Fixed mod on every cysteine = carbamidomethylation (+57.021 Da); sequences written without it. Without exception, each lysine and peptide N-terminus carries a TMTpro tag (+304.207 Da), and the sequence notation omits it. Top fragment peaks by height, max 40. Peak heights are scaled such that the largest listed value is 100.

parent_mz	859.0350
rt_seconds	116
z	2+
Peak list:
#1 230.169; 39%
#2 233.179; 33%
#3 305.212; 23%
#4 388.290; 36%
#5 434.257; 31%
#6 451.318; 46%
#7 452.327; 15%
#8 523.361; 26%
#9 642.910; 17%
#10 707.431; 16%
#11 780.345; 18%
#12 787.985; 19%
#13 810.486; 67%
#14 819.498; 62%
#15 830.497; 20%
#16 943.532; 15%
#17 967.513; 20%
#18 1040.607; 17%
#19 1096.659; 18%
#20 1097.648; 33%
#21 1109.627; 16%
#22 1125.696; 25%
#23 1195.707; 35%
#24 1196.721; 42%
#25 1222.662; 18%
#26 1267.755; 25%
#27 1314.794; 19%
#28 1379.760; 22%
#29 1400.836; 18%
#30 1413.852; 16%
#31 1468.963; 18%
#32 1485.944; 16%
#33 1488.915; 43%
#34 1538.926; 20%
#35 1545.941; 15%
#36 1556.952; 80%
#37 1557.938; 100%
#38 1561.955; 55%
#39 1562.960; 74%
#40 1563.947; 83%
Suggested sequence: EKTEVAK
Confidence in the match: 90%
PTMs: only the fixed ones; Calculated mass: 1716.0603 Da; Precursor error: -2.8 ppm; Intensity explained: 15%; Order not fixed by the main ion series: K2-E4
Explained peaks: [(305.212, "cleaved tag"), (434.257, "b1"), (451.318, "y1"), (1096.659, "b4"), (1195.707, "b5"), (1196.721, "b5 isotope")]

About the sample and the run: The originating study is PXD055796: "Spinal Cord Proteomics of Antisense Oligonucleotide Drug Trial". The sample derives from Homo sapiens. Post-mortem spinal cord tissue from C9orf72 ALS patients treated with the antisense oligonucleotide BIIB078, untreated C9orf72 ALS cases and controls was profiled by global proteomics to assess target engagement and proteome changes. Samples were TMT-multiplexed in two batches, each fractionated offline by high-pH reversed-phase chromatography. Sample details: run type: fraction series; material: spinal cord tissue; extract: high-pH reversed-phase peptide fraction; fraction: 87. Digestion was done with trypsin. Peptides were fragmented with HCD and the spectra were recorded on Orbitrap Astral.